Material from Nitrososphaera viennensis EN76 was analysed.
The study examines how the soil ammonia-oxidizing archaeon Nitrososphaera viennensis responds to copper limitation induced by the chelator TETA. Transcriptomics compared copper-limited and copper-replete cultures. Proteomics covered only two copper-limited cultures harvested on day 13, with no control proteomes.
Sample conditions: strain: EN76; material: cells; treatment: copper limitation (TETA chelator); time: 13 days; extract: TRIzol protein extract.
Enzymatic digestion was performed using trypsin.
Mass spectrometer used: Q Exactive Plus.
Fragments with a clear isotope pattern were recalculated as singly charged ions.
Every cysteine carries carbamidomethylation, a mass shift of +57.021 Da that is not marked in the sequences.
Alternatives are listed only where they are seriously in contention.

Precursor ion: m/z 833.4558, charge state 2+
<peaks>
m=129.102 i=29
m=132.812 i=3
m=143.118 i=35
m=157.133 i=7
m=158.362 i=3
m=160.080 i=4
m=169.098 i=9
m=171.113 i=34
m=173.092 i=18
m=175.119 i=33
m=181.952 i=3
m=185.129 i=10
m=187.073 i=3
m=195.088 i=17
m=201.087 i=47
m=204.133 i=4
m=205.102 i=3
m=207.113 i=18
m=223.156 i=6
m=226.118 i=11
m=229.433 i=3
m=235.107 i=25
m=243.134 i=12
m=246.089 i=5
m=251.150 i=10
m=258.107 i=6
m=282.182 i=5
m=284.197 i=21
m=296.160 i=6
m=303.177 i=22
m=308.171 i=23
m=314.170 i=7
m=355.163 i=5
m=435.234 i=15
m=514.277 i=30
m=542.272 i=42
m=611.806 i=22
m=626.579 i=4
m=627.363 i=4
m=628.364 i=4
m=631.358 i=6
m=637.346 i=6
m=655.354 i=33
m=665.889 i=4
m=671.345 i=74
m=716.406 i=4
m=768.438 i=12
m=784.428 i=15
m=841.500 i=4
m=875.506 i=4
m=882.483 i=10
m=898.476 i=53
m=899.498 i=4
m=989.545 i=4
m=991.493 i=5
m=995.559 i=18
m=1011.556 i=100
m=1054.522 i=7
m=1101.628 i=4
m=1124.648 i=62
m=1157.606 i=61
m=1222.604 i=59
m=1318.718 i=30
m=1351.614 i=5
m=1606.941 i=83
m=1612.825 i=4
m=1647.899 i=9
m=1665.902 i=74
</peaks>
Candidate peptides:
1. SFIGHLLNLPAAEQR, probability 99%
PTMs: none; Chemical formula: C75H120N22O21; Error: -1.7 ppm; Intensity explained: 67%; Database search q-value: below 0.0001; Protein's organism: Nitrososphaera viennensis; Neutral mass: 1664.897 Da; Order not shown by the fragments: S1-F2, P10-E13
Peak annotations: [(143.118, "int IG-CO"), (169.098, "int PA"), (171.113, "int IG"), (173.092, "int AE-CO"), (175.119, "y1"), (195.088, "int GH"), (201.087, "int AE"), (207.113, "a2"), (223.156, "int HL-CO"), (235.107, "b2"), (251.150, "int HL"), (258.107, "int EQ"), (282.182, "int LPA"), (303.177, "y2"), (308.171, "int IGH"), (514.277, "a5"), (542.272, "b5"), (627.363, "a6"), (631.358, "y11++"), (637.346, "b6-H2O"), (655.354, "b6"), (671.345, "y6"), (716.406, "y13++"), (768.438, "b7"), (784.428, "y7"), (882.483, "b8"), (898.476, "y8"), (995.559, "b9"), (1011.556, "y9"), (1124.648, "y10"), (1318.718, "y12"), (1665.902, "p")]